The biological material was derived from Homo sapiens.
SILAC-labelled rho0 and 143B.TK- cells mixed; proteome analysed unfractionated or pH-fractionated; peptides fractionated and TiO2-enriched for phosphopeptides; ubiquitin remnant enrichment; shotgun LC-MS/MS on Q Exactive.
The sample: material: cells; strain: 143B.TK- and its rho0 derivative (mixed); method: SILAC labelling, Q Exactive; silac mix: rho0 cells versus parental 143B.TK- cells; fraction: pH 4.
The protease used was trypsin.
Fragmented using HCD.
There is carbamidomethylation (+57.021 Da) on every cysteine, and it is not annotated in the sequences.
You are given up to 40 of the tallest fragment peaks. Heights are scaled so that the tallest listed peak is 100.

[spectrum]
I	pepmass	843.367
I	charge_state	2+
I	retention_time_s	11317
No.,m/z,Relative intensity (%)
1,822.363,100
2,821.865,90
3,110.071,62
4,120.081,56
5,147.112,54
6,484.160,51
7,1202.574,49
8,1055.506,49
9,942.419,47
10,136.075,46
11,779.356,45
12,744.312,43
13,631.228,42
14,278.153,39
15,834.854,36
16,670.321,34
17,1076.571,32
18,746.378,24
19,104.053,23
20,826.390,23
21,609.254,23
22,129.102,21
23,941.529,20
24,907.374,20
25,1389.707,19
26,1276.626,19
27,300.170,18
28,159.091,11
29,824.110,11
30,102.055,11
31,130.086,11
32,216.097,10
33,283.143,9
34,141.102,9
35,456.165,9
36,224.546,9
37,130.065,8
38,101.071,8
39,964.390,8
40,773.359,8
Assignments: 147.112 (y1+ +K), 278.153 (y2+ +M), 609.254 (y5+ +SDE), 779.356 (y7+ +GL), 942.419 (y8+ +Y), 1055.506 (y9+ +L), 1202.574 (y10+ +F), 670.321 (y11++ +H), 484.160 (b4+), 631.228 (b5+ +F), 744.312 (b6+ +L), 907.374 (b7+ +Y), 964.390 (b8+ +G), 129.102 (y1-H2O+), 130.086 (y1-NH3+), 456.165 (a4+), 834.854 (precursor-NH3++), 102.055 (imm E), 104.053 (imm M), 110.071 (imm H), 120.081 (imm F), 136.075 (imm Y)
Interpretation: (carb)-GMDHFLYGLSDEMK
How sure: almost certain
Could also be: none close
Modifications: carbamylation on the N-terminus
Calculated mass: 1684.7225 Da
Matched intensity: 64%
Source protein: Presequence protease, mitochondrial (PITRM1, Q5JRX3)
Taxon: Homo sapiens
Precursor neutral mass: 1684.719 Da
Order not shown by the fragments: G1-D3, S10-E12